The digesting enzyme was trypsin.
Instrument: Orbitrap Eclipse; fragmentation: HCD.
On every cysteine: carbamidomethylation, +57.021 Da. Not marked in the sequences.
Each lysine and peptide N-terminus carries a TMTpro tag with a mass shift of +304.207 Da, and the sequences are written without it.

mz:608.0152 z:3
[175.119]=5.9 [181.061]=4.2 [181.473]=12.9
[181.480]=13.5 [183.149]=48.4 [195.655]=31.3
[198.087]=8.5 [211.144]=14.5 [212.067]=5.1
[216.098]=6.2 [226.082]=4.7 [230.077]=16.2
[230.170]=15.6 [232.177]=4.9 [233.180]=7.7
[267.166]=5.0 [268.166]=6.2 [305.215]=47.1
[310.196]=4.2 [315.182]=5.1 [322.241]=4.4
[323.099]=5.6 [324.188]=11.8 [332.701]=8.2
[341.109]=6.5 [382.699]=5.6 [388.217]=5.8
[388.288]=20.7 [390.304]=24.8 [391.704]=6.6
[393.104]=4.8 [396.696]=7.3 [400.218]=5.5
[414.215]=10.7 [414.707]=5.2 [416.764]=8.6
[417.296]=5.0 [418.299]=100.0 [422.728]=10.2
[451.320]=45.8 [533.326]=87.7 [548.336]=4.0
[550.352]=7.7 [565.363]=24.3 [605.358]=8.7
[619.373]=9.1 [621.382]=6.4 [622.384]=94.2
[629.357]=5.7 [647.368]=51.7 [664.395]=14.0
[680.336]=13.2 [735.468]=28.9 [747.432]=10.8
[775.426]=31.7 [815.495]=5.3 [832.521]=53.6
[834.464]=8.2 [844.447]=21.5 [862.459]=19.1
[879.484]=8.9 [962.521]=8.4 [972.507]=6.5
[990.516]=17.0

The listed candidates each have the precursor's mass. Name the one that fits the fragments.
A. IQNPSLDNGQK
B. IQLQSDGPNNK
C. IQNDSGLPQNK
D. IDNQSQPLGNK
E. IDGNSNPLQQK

D
Matched b and y ions per candidate: 2 for A, 3 for B, 5 for C, 12 for D and 3 for E.

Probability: 99%
Matched peaks: 183.149 = int. PL-CO, 198.087 = int. QS-H2O, 211.144 = int. PL, 216.098 = int. QS, 230.077 = int. DN, 268.166 = int. PLG, 305.215 = whole tag, 390.304 = a1, 416.764 = y5^2, 418.299 = b1, 451.320 = y1, 533.326 = b2, 548.336 = y2-NH3, 565.363 = y2, 605.358 = y3-NH3, 619.373 = a3, 622.384 = y3, 629.357 = b3-H2O, 647.368 = b3, 735.468 = y4, 747.432 = a4, 775.426 = b4, 815.495 = y5-NH3, 832.521 = y5, 834.464 = a5, 844.447 = b5-H2O, 862.459 = b5, 962.521 = a6, 972.507 = b6-H2O, 990.516 = b6